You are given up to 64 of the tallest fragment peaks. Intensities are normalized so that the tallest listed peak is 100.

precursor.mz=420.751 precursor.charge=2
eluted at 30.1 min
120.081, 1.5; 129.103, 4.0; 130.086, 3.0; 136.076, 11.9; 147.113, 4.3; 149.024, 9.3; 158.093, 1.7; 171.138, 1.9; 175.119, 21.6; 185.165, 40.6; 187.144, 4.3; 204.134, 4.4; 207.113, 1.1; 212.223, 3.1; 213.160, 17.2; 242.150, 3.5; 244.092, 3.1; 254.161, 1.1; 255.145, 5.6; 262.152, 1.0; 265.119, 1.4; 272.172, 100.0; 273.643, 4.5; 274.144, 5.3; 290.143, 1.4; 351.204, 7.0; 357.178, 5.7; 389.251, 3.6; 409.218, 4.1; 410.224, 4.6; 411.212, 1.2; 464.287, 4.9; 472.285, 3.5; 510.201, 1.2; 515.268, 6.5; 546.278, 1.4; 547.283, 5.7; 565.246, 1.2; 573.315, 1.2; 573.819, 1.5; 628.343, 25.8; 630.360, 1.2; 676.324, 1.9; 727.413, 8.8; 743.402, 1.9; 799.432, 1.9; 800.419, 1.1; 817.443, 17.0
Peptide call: IVLQDPR [95%]
PTMs: none; Explained intensity: 63%; Bonds covered: 4 of 6; From protein: Thiamine-binding periplasmic protein (thiB, Q57BC4); Protein positions: 158-164; Taxon: Brucella abortus; Measured neutral mass: 839.487 Da
Identified fragments:
158.093: y1-NH3
175.119: y1
185.165: a2
213.160: b2
242.150: internal LQ
244.092: internal QD
254.161: y2-H2O
255.145: y2-NH3
272.172: y2
357.178: internal LQD
628.343: y5
727.413: y6

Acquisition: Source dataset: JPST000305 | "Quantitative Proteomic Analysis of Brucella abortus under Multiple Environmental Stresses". The biological source of the sample is Brucella abortus. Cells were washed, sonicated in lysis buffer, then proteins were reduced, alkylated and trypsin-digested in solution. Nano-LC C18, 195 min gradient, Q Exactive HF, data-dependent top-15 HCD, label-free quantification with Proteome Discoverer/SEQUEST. Sample conditions: strain: 104-M; material: cells. Proteolysis: trypsin.